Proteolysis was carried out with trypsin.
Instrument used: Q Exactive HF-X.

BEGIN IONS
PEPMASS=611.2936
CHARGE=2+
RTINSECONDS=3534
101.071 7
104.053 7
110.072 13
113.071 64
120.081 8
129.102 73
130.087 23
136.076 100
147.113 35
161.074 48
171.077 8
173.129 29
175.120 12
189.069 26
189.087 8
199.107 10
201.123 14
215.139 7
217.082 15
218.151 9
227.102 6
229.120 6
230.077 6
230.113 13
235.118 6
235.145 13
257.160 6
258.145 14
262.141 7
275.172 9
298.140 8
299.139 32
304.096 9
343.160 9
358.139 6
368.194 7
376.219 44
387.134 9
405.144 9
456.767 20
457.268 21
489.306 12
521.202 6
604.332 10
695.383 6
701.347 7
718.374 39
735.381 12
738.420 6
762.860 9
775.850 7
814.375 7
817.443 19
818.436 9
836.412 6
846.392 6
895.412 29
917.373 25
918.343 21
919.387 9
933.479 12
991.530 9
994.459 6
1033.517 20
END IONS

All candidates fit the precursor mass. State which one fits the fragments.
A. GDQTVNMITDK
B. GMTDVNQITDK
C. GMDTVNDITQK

Pick C, GMDTVNDITQK. A count of matched b and y ions gives 2 for A, 8 for B and 11 for C.

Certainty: 0.99
Labelled peaks: imm Q (101.071); imm M (104.053); y1-H2O+ (129.102); y1-NH3+ (130.087); y1+ (147.113); a2+ (161.074); b2+ (189.069); y2-H2O+ (257.160); y2-NH3+ (258.145); y2+ (275.172); b3+ (304.096); int. NDI (343.160); y3+ (376.219); b4-H2O+ (387.134); b4+ (405.144); y4+ (489.306); y5+ (604.332); y6-NH3+ (701.347); y6+ (718.374); y7+ (817.443); y9+ (1033.517)